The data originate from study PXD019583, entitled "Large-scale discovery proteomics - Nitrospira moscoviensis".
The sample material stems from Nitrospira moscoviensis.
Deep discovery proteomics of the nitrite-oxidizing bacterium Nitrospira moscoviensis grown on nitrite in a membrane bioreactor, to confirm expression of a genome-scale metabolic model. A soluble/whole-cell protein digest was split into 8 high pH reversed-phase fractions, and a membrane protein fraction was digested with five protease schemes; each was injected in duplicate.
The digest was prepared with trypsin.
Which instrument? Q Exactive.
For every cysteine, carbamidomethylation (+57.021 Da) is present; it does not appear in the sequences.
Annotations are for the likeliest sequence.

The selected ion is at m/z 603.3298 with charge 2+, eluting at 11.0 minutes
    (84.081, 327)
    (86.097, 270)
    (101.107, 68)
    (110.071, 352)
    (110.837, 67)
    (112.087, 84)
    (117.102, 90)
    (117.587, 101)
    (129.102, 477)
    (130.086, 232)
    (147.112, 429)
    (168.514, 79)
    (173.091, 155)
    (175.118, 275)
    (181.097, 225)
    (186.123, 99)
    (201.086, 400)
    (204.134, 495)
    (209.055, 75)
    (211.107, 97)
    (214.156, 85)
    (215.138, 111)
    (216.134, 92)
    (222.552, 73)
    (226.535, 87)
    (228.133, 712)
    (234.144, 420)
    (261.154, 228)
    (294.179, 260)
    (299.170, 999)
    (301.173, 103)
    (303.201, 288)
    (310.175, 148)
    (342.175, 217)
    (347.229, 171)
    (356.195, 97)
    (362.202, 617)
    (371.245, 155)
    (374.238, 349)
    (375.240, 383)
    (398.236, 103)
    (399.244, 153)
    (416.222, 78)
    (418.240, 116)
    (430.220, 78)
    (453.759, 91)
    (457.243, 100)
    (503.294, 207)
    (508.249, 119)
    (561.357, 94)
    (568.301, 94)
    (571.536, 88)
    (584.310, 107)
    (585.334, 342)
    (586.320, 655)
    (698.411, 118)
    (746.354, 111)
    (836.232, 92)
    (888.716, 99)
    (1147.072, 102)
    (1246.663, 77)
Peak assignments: y1-18 at 129.102, y1 at 147.112, y2 at 234.144, b2 at 201.086, imm. H at 110.071, imm. K-17 at 84.081, imm. L/I at 86.097, y1-17 at 130.086, y9^2 at 503.294, y3 at 347.229, a2 at 173.091, b5 at 508.249, y6 at 698.411, y7^2 at 418.240, b7 at 746.354, y5 at 561.357, y2-18 at 216.134, y8^2 at 453.759, b8^2 at 430.220, imm. K at 101.107
Assignment: AEVAHHTILSK
Confidence: 0.90
Explained intensity: 33% | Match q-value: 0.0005 | Organism: Nitrospira moscoviensis | Order not fixed by the main ion series: A1-E2